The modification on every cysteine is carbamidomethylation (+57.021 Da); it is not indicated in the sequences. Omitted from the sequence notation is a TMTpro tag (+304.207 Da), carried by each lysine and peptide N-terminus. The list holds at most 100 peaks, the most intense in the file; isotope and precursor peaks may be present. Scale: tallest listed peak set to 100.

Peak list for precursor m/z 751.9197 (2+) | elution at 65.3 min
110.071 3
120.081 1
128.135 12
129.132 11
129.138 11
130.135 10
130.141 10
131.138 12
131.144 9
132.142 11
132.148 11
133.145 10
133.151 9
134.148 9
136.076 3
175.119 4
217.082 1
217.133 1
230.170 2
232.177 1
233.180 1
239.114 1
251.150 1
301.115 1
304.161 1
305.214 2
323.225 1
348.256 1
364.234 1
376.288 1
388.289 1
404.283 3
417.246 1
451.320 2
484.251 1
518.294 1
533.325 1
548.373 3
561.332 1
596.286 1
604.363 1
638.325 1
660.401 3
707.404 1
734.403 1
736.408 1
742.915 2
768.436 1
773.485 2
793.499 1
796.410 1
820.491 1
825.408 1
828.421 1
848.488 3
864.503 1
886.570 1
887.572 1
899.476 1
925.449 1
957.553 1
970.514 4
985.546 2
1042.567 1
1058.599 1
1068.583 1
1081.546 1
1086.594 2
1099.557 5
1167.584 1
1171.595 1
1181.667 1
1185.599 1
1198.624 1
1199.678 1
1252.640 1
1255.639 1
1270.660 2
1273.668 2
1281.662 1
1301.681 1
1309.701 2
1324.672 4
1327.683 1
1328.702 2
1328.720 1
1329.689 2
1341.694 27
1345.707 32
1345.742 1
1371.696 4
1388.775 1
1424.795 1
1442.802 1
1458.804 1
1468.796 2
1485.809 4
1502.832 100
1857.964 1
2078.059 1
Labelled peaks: y(1) at 175.119, y(2) at 304.161, y(3) at 417.246, y(4) at 518.294, y(6) at 768.436, y(7) at 899.476, y(8) at 970.514, y(9) at 1099.557, b(1) at 404.283, b(2) at 533.325, b(3) at 604.363, b(5) at 848.488, b(6) at 985.546, b(7) at 1086.594, b(8) at 1199.678, b(9) at 1328.720, y(5)-NH3 at 638.325, y(9)-H2O at 1081.546, b(7)-H2O at 1068.583, b(8)-H2O at 1181.667, a(1) at 376.288, a(5) at 820.491, a(6) at 957.553, a(7) at 1058.599, p-H2O^2 at 742.915, p at 1502.832, immonium H at 110.071, whole tag at 305.214, tag reporter at 128.135, tag reporter at 129.132, tag reporter at 129.138, tag reporter at 130.135, tag reporter at 130.141, tag reporter at 131.138, tag reporter at 131.144, tag reporter at 132.142, tag reporter at 132.148, tag reporter at 133.145, tag reporter at 133.151, tag reporter at 134.148
Best candidate: VEAMLHTLER (very likely)
Modified residues: only the fixed ones
Elemental formula: C59[13C]7H112N16[15N]2O19S
Calculated mass: 1501.8247 Da
Matched intensity: 69%
Bond coverage: 9 of 9
Source protein: Metabotropic glutamate receptor 5 (Grm5, P31424)
Residues whose order the peaks leave open: none

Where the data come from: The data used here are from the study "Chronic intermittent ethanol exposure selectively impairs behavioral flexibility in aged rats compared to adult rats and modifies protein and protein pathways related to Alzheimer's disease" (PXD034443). The sample was obtained from Rattus norvegicus. Recorded for this sample: material: hippocampus; time: aged (70 weeks old at start); tmt mix: ethanol gavage and water gavage rats; fraction: 3. Protein cleavage by trypsin. The instrument used was Q Exactive HF.